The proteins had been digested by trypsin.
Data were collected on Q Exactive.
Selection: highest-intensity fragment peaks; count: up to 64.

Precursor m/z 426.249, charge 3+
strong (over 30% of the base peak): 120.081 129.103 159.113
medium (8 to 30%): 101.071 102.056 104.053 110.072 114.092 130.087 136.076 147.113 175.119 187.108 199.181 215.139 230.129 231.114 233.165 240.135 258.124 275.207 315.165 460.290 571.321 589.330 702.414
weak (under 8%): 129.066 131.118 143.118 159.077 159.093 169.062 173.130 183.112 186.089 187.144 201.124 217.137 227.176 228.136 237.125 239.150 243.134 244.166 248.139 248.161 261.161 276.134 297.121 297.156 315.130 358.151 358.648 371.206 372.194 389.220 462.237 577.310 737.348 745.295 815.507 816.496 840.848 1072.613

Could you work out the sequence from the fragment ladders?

The uncharged mass of the precursor at m/z 426.249 (3+) is 1275.725 Da.

y ions, from the C-terminus, starting at water plus a proton (19.018):
y1 147.113: +128.095 = K
y2 275.207: +128.094 = K
y4 460.290: +185.083 = a gap (could be A + N, or G + Q, in either order)
y5 589.330: +129.040 = E
y6 702.414: +113.084 = L/I
y7 815.507: +113.093 = L/I
The gap from the last y ion to the whole peptide (MH+) is 461.23, which corresponds to a gap, left open

Beginning at a proton (1.007), read the b ions from the N-terminus:
b2 187.108: +186.101 = a gap (could be S + V, in either order)
b3 315.165: +128.057 = Q
b4 462.237: +147.072 = F

What the steps support is {186.101}QFLLE{185.083}KK; they leave the rest open. L stands for leucine or isoleucine, which have the same mass.

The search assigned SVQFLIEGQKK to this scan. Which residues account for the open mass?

186.101 = SV (calculated 186.100)
185.083 = GQ (calculated 185.080)
Peptide mass: 1275.719 Da (calculated).

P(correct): 0.99
Peaks accounted for:
m/z 101.071: Imm-Q
m/z 102.056: Imm-E
m/z 120.081: Imm-F
m/z 129.103: y_1-H2O
m/z 130.087: y_1-NH3
m/z 147.113: y_1
m/z 159.113: a_2
m/z 186.089: GQ internal
m/z 187.108: b_2
m/z 199.181: LI-CO internal
m/z 215.139: IE-CO internal
m/z 227.176: LI internal
m/z 228.136: VQ internal
m/z 233.165: FL-CO internal
m/z 243.134: IE internal
m/z 248.139: QF-CO internal
m/z 261.161: FL internal
m/z 275.207: y_2
m/z 276.134: QF internal
m/z 297.121: EGQ-H2O internal
m/z 297.156: b_3-H2O
m/z 315.130: EGQ internal
m/z 315.165: b_3
m/z 389.220: QFL internal
m/z 460.290: y_4
m/z 462.237: b_4
m/z 571.321: y_5-H2O
m/z 589.330: y_5
m/z 702.414: y_6
m/z 815.507: y_7
m/z 1072.613: y_9-H2O